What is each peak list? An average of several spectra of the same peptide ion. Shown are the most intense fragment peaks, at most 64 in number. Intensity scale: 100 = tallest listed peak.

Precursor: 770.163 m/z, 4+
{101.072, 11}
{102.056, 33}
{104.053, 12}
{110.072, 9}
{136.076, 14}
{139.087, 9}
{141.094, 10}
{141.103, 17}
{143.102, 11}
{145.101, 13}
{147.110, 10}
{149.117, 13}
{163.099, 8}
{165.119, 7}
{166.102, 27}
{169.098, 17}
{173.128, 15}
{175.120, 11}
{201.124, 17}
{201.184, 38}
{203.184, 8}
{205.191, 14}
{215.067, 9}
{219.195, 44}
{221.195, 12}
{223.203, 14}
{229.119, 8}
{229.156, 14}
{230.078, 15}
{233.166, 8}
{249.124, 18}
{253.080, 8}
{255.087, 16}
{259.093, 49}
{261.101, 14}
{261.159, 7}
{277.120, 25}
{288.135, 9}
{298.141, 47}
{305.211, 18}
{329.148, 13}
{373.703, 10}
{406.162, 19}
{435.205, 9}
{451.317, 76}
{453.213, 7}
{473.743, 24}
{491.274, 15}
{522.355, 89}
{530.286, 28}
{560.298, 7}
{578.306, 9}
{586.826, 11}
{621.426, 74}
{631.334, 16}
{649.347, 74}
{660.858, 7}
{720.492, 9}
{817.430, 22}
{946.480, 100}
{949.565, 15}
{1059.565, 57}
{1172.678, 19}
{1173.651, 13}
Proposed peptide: [iTRAQ8plex]-GESAPAELLFEEFGFTVDNVVAK[iTRAQ8plex] 0.99
Mods: an iTRAQ 8-plex tag on the N-terminus and an iTRAQ 8-plex tag on K23 | Formula: C127[13C]14H217N31[15N]2O43 | Calculated monoisotopic mass: 3076.6218 Da | Protein: Transketolase 1 (tktA, P27302) | Taxon: Escherichia coli
Peak labels:
m/z 102.06: immonium E
m/z 141.10: int AP-CO
m/z 169.10: int AP
m/z 173.13: int TV-CO
m/z 201.12: int TV
m/z 230.08: int DN
m/z 233.17: int LF-CO
m/z 249.12: int FT
m/z 259.09: int EE
m/z 261.16: int LF
m/z 277.12: int FE
m/z 298.14: int PAE
m/z 305.21: tag ion
m/z 329.15: int VDN
m/z 406.16: int FEE
m/z 451.32: y1
m/z 453.21: int FGFT
m/z 491.27: b2
m/z 522.36: y2
m/z 560.30: b3-H2O
m/z 578.31: b3
m/z 621.43: y3
m/z 631.33: b4-H2O
m/z 649.35: b4
m/z 720.49: y4
m/z 817.43: b6
m/z 946.48: b7
m/z 949.57: y6
m/z 1059.57: b8

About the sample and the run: Species sampled: Escherichia coli. Spectra were acquired by HCD fragmentation.